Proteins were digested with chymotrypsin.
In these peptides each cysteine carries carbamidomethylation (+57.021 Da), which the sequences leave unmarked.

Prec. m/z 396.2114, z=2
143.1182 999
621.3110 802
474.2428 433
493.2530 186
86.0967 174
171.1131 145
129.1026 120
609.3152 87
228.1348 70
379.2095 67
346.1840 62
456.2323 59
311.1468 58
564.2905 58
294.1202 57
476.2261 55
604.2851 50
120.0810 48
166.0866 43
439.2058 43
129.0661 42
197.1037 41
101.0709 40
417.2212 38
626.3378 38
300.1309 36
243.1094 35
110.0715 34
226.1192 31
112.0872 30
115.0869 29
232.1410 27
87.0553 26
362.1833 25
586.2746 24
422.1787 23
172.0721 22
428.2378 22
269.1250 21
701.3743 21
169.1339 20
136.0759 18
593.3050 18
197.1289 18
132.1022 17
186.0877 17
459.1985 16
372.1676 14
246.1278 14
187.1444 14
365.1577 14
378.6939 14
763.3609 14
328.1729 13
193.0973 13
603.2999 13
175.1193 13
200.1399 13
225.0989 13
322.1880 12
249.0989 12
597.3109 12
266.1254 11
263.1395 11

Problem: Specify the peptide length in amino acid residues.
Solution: 8 residues in total.

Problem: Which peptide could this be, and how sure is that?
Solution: GIGANGRF
P(correct): 99%

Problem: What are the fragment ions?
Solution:
86.0967	Imm-L/I
87.0553	Imm-N
101.0709	int. GA-CO
112.0872	Imm-R-NH3
120.0810	Imm-F
129.0661	int. GA
143.1182	a2
166.0866	y1
171.1131	b2
172.0721	int. NG
186.0877	int. AN
200.1399	a3
228.1348	b3
243.1094	int. GAN
300.1309	int. GANG
322.1880	y2
328.1729	int. NGR
362.1833	y3-NH3
379.2095	y3
476.2261	y4-NH3
493.2530	y4
564.2905	y5
604.2851	y6-NH3
609.3152	b7-NH3
621.3110	y6
626.3378	b7

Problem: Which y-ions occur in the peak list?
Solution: y1, y2, y3, y4, y5 and y6.

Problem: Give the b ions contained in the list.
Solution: b2, b3 and b7.